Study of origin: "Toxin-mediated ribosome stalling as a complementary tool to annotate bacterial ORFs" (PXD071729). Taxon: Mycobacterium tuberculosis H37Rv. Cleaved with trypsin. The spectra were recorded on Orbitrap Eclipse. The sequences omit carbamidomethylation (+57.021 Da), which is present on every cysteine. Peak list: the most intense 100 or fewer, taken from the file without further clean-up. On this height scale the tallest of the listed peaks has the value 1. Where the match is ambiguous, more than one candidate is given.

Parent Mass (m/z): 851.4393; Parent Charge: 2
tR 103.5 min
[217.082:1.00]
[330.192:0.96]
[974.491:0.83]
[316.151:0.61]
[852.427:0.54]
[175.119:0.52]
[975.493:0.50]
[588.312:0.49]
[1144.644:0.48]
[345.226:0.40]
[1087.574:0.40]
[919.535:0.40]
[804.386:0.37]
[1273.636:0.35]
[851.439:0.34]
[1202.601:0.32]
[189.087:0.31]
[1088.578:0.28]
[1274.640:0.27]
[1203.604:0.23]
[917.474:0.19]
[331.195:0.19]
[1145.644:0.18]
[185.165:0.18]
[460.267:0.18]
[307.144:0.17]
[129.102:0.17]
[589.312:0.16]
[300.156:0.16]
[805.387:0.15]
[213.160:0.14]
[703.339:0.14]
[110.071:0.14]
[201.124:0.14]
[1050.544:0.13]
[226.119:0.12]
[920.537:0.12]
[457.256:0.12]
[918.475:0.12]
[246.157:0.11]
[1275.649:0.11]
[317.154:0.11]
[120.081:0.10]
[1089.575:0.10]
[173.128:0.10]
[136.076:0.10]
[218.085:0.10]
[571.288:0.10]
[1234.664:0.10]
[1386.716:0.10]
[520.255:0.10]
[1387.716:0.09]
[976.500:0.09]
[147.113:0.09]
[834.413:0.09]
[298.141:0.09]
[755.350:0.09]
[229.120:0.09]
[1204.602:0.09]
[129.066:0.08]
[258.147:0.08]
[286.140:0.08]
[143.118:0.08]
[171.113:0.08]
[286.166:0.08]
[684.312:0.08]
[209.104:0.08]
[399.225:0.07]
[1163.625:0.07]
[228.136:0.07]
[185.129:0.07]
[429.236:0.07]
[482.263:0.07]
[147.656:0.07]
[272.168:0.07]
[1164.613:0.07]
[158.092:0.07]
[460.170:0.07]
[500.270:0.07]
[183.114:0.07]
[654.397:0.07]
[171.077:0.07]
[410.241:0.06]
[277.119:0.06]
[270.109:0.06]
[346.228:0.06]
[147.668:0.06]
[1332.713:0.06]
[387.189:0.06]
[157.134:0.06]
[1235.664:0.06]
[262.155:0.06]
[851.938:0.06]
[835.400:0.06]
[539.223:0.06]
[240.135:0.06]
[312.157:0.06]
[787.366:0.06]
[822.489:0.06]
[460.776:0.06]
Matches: {"SEVLADLGLTDQDVAR": "almost certain"}
Mods: none | Precursor mass error: +3.5 ppm | Share of listed intensity explained: 62% | Cleavages seen: 13 of 15 | Organism: Mycobacterium tuberculosis | Order not fixed by the main ion series: S1-E2, Q12-D13
Peak annotations: internal LG-CO at 143.118, internal LA-CO at 157.134, y1-NH3 at 158.092, internal LG at 171.113, y1 at 175.119, internal LA at 185.129, internal VL-CO at 185.165, a2 at 189.087, internal EV-CO at 201.124, internal VL at 213.160, b2 at 217.082, b2 isotope at 218.085, internal EV at 229.120, y2 at 246.157, internal DLG at 286.140, b3-H2O at 298.141, internal LAD at 300.156, b3 at 316.151, b3 isotope at 317.154, y3 at 345.226, y3 isotope at 346.228, internal GLTD at 387.189, internal VLAD at 399.225, b4 at 429.236, internal TDQD at 460.170, b5-H2O at 482.263, b5 at 500.270, y5-NH3 at 571.288, y5 at 588.312, y5 isotope at 589.312, y6 at 703.339, y7-NH3 at 787.366, y7 at 804.386, y7 isotope at 805.387, p++ at 851.439, p++ isotope at 851.938, y8 at 917.474, y8 isotope at 918.475, y9 at 974.491, y9 isotope at 975.493, y9 2nd isotope at 976.500, y10 at 1087.574, y10 isotope at 1088.578, y11 at 1202.601, y11 isotope at 1203.604, y11 2nd isotope at 1204.602, y12 at 1273.636, y12 isotope at 1274.640, y12 2nd isotope at 1275.649, y13 at 1386.716, y13 isotope at 1387.716
Likely interfering peptide: GAEAFHAALNTVNVCK, 2+, precursor 851.42. Ions: b2 at 129.066, y1 at 147.113, y2 at 307.144, y4 at 520.255, b7 at 684.312, b8 at 755.350, y7 at 834.413, y10 at 1089.575